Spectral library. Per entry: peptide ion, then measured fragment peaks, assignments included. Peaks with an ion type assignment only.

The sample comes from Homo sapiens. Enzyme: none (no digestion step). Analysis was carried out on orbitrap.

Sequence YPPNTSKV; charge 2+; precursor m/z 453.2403
742.4091 [59] "y7"
645.3564 [73] "y6"
627.3452 [7] "y6-H2O"
625.3311 [19] "internal-PPNTSK"
548.3030 [11] "y5"
528.2773 [18] "internal-PNTSK"
497.2361 [6] "internal-PPNTS"
434.2605 [10] "y4"
410.2034 [5] "internal-PPNT"
400.1827 [10] "internal-PNTS"
363.1950 [5] "y7-NH3^2"
333.2128 [7] "y3"
317.1822 [4] "internal-TSK"
313.1509 [18] "internal-PNT"
309.1563 [8] "internal-PPN"
261.1240 [8] "b2"
246.1817 [9] "y2"
233.1287 [31] "a2"
216.0972 [5] "internal-NT"
212.1029 [20] "internal-PN"
136.0757 [100] "Imm-Y"
118.0863 [10] "y1"
Confidence in the match: confident, 99%

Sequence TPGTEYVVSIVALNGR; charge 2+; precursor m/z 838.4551
1477.8027 [44] "y14"
1420.7810 [16] "y13"
1319.7314 [36] "y12"
1190.6892 [71] "y11"
1027.6263 [70] "y10"
928.5577 [100] "y9"
829.4898 [71] "y8"
742.4573 [15] "y7"
647.3021 [8] "internal-PGTEYV"
631.2722 [9] "b6-H2O"
629.3730 [20] "y6"
548.2361 [11] "internal-PGTEY"
530.3046 [16] "y5"
486.2192 [8] "b5"
468.2093 [9] "b5-H2O"
385.1718 [14] "internal-PGTE"
371.2293 [7] "internal-SIVA"
357.1768 [9] "b4"
339.1661 [9] "b4-H2O"
256.1295 [18] "b3"
238.1189 [14] "b3-H2O"
199.1078 [14] "b2"
171.1129 [22] "a2"
155.0816 [13] "internal-PG"
136.0758 [35] "Imm-Y"
Confidence in the match: confident, 99%

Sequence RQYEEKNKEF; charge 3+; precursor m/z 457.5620
834.4101 [17] "b6"
706.3146 [26] "b5"
678.3217 [20] "a5"
577.2729 [34] "b4"
549.2787 [17] "a4"
448.2310 [28] "b3"
420.2356 [22] "a3"
285.1675 [42] "b2"
166.0863 [38] "y1"
136.0758 [69] "Imm-Y"
120.0809 [100] "Imm-F"
Confidence in the match: confident, 99%

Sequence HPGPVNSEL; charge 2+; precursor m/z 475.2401
800.3680 [28] "b8-H2O"
689.3384 [21] "b7"
671.3264 [46] "b7-H2O"
602.3052 [28] "b6"
584.2944 [35] "b6-H2O"
488.2615 [28] "b5"
336.1672 [22] "b7-H2O^2"
274.1305 [30] "b3-H2O"
243.1345 [34] "y2-H2O"
235.1189 [100] "b2"
132.1019 [82] "y1"
110.0714 [58] "Imm-H"
Confidence in the match: confident, 99%

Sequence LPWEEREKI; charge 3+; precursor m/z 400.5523
989.5042 [100] "y7"
972.4860 [41] "y7-NH3"
803.4254 [96] "y6"
674.3837 [32] "y5"
601.2719 [12] "internal-WEER"
495.2560 [14] "y7^2"
397.2197 [13] "b3"
379.2084 [12] "b3-H2O"
362.8575 [8] "y8^3"
159.0916 [45] "Imm-W"
132.1018 [21] "y1"
Confidence in the match: confident, 99%